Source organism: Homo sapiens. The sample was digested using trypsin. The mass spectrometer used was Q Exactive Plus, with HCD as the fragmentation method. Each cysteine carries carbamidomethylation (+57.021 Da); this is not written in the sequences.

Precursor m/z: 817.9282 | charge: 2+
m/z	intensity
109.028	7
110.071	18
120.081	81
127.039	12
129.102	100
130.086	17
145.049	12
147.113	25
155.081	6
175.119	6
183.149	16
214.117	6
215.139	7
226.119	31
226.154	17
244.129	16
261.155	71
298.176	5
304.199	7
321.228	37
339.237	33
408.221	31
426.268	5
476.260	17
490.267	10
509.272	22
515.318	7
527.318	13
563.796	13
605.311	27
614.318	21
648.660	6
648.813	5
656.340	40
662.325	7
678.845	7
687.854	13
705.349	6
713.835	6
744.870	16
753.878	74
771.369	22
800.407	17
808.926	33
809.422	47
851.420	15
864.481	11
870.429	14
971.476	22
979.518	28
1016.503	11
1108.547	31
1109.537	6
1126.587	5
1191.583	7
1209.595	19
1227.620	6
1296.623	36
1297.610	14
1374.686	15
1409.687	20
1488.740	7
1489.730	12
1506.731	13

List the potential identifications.
KPISTHTVDFTFNK [almost certain, 99%]

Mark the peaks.
- H immonium, 110.071
- F immonium, 120.081
- y1-18, 129.102
- y1-17, 130.086
- y1, 147.113
- b2, 226.154
- y2-17, 244.129
- y2, 261.155
- int. PIS, 298.176
- b3-18, 321.228
- b3, 339.237
- y3, 408.221
- b4, 426.268
- b9^2, 490.267
- y4, 509.272
- b5, 527.318
- b10^2, 563.796
- b11^2, 614.318
- y11^2, 648.813
- y5, 656.340
- b12-18^2, 678.845
- b12^2, 687.854
- y12^2, 705.349
- b13^2, 744.870
- y13^2, 753.878
- y6, 771.369
- p-18^2, 808.926
- p-17^2, 809.422
- b8, 864.481
- y7, 870.429
- y8, 971.476
- b9, 979.518
- y9, 1108.547
- b10, 1126.587
- y10-18, 1191.583
- y10, 1209.595
- b11, 1227.620
- y11, 1296.623
- b12, 1374.686
- y12, 1409.687
- b13, 1488.740
- y13-17, 1489.730
- y13, 1506.731

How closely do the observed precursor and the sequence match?
With a calculated m/z of 817.9305, the error comes to -2.8 ppm.

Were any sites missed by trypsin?
None were missed.

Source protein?
Integrin beta-5 (ITGB5, P18084), residues 776 to 789.